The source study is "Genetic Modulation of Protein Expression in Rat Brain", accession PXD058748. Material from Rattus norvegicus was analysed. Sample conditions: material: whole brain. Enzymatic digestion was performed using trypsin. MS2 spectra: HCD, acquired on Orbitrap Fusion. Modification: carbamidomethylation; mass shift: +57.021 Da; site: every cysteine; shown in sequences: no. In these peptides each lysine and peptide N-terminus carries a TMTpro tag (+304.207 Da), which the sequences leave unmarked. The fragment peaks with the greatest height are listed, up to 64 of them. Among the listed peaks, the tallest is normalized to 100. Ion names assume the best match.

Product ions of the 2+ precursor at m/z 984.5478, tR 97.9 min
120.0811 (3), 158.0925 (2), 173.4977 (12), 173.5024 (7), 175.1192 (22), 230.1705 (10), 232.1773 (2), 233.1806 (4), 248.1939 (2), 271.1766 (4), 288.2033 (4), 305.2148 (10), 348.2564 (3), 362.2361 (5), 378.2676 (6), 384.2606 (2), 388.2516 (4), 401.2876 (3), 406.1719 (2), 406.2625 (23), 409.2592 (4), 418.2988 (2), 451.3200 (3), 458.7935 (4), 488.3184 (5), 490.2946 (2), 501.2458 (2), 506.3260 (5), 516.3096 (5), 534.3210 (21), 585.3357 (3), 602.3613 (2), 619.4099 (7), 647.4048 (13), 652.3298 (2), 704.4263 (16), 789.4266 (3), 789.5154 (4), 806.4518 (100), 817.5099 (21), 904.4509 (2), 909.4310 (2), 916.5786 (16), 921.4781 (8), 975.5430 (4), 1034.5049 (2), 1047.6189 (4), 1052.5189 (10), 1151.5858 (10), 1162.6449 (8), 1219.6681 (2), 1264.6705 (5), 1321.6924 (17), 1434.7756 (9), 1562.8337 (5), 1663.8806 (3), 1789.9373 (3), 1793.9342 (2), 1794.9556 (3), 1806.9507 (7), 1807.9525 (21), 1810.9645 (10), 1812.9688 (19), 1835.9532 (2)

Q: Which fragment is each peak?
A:
120.0811 imm. F
158.0925 y1-NH3
175.1192 y1
271.1766 y2-NH3
288.2033 y2
305.2148 tag ion
378.2676 a1
384.2606 y3-NH3
401.2876 y3
406.1719 int. GFNS
406.2625 b1
488.3184 y4
506.3260 a2
516.3096 b2-H2O
534.3210 b2
585.3357 y5-NH3
602.3613 y5
619.4099 a3
647.4048 b3
704.4263 b4
789.4266 y7-NH3
789.5154 a5
806.4518 y7
817.5099 b5
904.4509 y8-NH3
916.5786 b6
921.4781 y8
975.5430 p-H2O++
1034.5049 y9-H2O
1047.6189 b7
1052.5189 y9
1151.5858 y10
1162.6449 b8
1219.6681 b9
1264.6705 y11
1321.6924 y12
1434.7756 y13
1562.8337 y14
1663.8806 b13-NH3

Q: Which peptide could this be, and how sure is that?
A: TQLGLVMDGFNSLLR (prob. 0.99)

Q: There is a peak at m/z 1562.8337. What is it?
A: m/z 1562.8337 is identified as y14, representing the last 14 residues (QLGLVMDGFNSLLR), charge 1+.

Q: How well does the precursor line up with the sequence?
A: The calculated m/z comes out at 984.5490, for an error of -1.2 ppm.

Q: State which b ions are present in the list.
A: b1, b2, b3, b4, b5, b6, b7, b8 and b9.